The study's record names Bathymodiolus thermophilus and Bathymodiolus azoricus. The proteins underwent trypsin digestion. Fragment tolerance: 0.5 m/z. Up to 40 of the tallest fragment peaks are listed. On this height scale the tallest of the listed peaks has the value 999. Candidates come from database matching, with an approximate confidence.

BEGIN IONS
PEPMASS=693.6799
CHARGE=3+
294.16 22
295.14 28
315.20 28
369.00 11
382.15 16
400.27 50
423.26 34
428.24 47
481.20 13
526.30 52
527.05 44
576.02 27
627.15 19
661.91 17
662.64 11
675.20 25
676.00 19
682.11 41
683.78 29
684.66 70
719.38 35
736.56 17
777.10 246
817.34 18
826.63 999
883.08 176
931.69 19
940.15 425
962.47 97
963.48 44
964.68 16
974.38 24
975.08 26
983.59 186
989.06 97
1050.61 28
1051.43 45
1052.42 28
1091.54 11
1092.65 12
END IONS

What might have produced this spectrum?
ISNIVDDEGTAIDPNKSYK
Estimated probability: 0.99
Other candidates: n/a

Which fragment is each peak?
315.20 is b3; 400.27 is a4; 428.24 is b4; 777.10 is y14(2+); 826.63 is y15(2+); 883.08 is y16(2+); 940.15 is y17(2+); 983.59 is y18(2+)

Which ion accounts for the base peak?
m/z 826.63 represents y15(2+), namely the last 15 residues (VDDEGTAIDPNKSYK), charge 2+.